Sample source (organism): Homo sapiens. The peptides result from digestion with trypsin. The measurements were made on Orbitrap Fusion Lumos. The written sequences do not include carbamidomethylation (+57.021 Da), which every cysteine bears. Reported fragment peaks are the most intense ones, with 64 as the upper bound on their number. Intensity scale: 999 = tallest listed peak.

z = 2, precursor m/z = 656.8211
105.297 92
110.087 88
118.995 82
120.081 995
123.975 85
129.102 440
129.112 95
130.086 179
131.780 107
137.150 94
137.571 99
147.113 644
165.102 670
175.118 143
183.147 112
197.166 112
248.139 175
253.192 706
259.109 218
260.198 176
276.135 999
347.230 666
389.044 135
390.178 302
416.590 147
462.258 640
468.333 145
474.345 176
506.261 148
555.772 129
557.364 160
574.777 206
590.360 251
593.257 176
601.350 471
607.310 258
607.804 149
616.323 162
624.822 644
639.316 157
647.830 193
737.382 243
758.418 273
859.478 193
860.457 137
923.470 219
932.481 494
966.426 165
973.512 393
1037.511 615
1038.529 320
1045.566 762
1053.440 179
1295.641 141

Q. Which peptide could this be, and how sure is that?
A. FQNWM(ox)KN(deam)SLK (prob. 99%)

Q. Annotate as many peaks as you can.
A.
120.081: F immonium
129.102: y1-H2O
130.086: y1-NH3
147.113: y1
248.139: a2
259.109: b2-NH3
260.198: y2
276.135: b2
347.230: y3
390.178: b3
462.258: y4
574.777: y9-NH3^2
624.822: parent-CH4SO^2
737.382: y6
923.470: y7
966.426: b7
973.512: y8-CH4SO
1037.511: y8
1053.440: b8

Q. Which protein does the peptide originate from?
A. Cell growth-regulating nucleolar protein (LYAR, Q9NX58), residues 114 to 123.